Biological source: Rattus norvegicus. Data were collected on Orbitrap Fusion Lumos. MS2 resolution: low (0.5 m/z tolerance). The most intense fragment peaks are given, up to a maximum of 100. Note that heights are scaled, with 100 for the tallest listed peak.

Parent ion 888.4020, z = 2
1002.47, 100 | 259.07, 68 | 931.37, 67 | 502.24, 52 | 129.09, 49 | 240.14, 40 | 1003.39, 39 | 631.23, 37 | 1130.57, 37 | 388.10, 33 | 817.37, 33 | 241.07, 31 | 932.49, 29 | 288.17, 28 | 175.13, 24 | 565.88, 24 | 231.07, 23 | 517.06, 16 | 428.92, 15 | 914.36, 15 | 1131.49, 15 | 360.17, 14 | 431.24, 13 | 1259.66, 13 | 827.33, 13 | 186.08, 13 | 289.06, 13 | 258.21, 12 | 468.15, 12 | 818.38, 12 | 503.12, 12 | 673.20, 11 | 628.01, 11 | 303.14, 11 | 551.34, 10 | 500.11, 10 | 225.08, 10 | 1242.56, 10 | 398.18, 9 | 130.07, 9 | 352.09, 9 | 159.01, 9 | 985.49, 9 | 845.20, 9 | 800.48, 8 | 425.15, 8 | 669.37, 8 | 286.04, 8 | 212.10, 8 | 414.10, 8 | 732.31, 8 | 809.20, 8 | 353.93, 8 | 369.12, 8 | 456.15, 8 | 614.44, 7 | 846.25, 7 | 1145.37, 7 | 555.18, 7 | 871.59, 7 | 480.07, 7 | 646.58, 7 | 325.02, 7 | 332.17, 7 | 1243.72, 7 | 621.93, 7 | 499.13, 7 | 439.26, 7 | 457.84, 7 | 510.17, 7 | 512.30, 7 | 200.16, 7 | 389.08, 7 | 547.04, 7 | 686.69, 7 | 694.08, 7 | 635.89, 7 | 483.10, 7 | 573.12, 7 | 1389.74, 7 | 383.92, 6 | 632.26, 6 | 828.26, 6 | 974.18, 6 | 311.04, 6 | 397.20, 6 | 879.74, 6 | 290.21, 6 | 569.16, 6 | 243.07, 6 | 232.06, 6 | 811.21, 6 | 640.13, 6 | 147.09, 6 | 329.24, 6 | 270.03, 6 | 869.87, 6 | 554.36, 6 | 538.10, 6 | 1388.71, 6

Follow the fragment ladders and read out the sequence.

The precursor m/z of 888.4020 at charge 2+ translates to a neutral mass of 1774.789 Da.

y series, read from the C-terminus, starting from water plus a proton (19.018):
y1 175.13: +156.11 = R
y2 303.14: +128.01 = K/Q
y3 431.24: +128.10 = K/Q
y4 502.24: +71.00 = A
y5 631.23: +128.99 = E
y6 817.37: +186.14 = W
y7 931.37: +114.00 = N
y8 1002.47: +71.10 = A
y9 1130.57: +128.10 = K/Q
y10 1259.66: +129.09 = E
y11 1388.71: +129.05 = E
Taking the last y ion from MH+ leaves 387.09 = a gap, left open

The b ladder begins at 1.007 (a proton) and is read from the N-terminus:
b2 259.07: +258.06 = possibly E + E
b3 388.10: +129.03 = E
b4 517.06: +128.96 = E
b 845.20: +328.14 = a gap, left open
b 1145.37: +300.17 = possibly H + Y, or N + W (order not shown)

Reading, N- to C-terminus: [258.06]EEE(K/Q)ANWEA(K/Q)(K/Q)R (unresolved stretches are given as masses).

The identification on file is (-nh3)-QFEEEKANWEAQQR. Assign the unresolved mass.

258.06 Da is (-nh3)-QF, whose residues add up to 258.100.
The peptide's calculated mass is 1774.791 Da.

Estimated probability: 0.99
Annotated peaks: imm. W (159.01); y1 (175.13); a2 (231.07); b2 (259.07); y2-NH3 (286.04); y2 (303.14); a3 (360.17); b3 (388.10); b3 isotope (389.08); y3 (431.24); b4-H2O (499.13); b4-NH3 (500.11); y4 (502.24); y4 isotope (503.12); b4 (517.06); y9 2+ (565.88); y5 (631.23); y5 isotope (632.26); y6 (817.37); y6 isotope (818.38); b7-H2O (827.33); b7 (845.20); y7-NH3 (914.36); y7 (931.37); y7 isotope (932.49); y8-NH3 (985.49); y8 (1002.47); y8 isotope (1003.39); y9 (1130.57); y9 isotope (1131.49); b9 (1145.37); y10-NH3 (1242.56); y10-NH3 isotope (1243.72); y10 (1259.66); y11 (1388.71)